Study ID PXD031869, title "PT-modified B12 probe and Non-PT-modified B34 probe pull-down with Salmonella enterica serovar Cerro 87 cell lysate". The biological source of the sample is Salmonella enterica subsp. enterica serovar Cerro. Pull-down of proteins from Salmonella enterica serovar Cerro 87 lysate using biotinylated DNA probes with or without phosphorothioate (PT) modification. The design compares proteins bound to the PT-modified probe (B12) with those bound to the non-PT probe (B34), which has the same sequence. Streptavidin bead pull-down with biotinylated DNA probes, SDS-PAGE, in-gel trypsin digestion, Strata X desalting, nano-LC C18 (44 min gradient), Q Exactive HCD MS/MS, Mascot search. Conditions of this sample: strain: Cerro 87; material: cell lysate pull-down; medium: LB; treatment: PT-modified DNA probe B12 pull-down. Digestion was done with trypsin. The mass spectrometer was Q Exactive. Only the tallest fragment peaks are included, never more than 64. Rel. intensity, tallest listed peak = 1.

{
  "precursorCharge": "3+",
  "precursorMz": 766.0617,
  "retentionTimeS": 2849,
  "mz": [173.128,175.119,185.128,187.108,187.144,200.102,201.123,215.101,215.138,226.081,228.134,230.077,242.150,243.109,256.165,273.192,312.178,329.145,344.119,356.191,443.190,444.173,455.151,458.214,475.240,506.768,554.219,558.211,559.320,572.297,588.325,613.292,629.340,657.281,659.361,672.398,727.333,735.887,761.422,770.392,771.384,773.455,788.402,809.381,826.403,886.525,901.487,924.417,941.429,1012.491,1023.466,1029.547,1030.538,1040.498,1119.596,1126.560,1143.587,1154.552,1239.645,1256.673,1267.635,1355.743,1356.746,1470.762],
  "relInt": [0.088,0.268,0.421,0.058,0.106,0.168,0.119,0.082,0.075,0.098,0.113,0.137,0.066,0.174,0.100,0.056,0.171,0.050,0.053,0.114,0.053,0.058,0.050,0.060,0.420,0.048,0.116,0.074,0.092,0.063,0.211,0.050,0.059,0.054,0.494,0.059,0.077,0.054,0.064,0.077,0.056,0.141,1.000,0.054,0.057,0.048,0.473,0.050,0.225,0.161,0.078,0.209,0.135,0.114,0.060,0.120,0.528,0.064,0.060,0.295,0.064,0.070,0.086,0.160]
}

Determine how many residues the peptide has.
20 residues in total.

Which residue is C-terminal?
Arginine, R.

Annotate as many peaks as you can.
[(175.12, "y1"), (185.13, "b2"), (187.11, "int(VD-CO)"), (200.10, "int(AQ)"), (215.10, "int(VD)"), (228.13, "int(IN)"), (230.08, "int(ND)"), (242.15, "int(QI)"), (243.11, "int(QN)"), (256.17, "b3"), (312.18, "y2"), (329.15, "int(DNV)"), (344.12, "int(NDN)"), (356.19, "int(INQ)"), (443.19, "int(NDNV)"), (444.17, "int(DNVD)"), (458.21, "y3-NH3"), (475.24, "y3"), (506.77, "y8-NH3^2+"), (572.30, "y9^2+"), (588.33, "y4"), (613.29, "b6"), (659.36, "y5"), (727.33, "b7"), (735.89, "y12^2+"), (770.39, "y6-H2O"), (771.38, "y6-NH3"), (788.40, "y6"), (809.38, "b8-NH3"), (826.40, "b8"), (901.49, "y7"), (941.43, "b9"), (1012.49, "y17-NH3^2+"), (1023.47, "b10-NH3"), (1029.55, "y8"), (1040.50, "b10"), (1126.56, "y9-NH3"), (1143.59, "y9"), (1239.65, "y10-NH3"), (1256.67, "y10"), (1267.64, "b12"), (1355.74, "y11"), (1356.75, "y11 13C"), (1470.76, "y12")]

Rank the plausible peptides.
1) LAAQNDNVDVINQIEAIYHR, 0.99

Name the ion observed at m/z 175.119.
Identity of m/z 175.119: y1 - the last residue (R), charge 1+.